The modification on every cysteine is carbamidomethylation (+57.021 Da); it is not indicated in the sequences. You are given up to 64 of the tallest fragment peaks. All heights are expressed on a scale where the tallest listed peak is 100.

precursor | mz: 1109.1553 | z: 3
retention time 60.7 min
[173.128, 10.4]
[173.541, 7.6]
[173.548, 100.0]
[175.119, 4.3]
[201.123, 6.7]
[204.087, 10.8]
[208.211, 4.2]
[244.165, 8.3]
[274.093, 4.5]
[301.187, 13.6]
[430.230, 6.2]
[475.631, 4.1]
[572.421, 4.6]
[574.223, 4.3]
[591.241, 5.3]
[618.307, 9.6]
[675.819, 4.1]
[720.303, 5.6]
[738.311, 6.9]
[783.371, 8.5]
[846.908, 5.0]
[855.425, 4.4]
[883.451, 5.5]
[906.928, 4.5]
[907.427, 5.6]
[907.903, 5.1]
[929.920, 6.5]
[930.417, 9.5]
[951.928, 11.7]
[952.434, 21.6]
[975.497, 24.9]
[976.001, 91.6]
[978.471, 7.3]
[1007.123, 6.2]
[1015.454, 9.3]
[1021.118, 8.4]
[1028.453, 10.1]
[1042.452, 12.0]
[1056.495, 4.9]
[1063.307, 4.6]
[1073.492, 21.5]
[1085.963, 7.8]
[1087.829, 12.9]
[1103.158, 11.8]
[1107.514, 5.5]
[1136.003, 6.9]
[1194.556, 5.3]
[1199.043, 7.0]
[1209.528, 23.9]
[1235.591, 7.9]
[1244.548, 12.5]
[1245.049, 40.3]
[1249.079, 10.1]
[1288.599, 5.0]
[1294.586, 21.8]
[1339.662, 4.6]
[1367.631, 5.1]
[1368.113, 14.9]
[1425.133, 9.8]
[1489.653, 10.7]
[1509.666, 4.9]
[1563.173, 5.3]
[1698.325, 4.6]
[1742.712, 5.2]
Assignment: no peptide assigned

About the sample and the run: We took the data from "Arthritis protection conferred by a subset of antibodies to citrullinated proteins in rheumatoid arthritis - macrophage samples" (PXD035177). Sample source (organism): Mus musculus. The study tests whether monoclonal anti-citrullinated protein antibodies from rheumatoid arthritis patients are pathogenic or protective in mouse arthritis models. For this dataset, proteins from LPS-stimulated mouse macrophages were immunoprecipitated with biotinylated monoclonal antibodies (E4, the L2 antibody and the E4 mutant) to compare which proteins each antibody binds. The sample: material: macrophage protein extract; treatment: LPS stimulation overnight; dose: 500 ng/ml LPS; extract: immunoprecipitation with biotinylated monoclonal antibody. Cleavage enzyme: trypsin. The peptide ions were fragmented by HCD; the mass spectrometer was Orbitrap Fusion Lumos.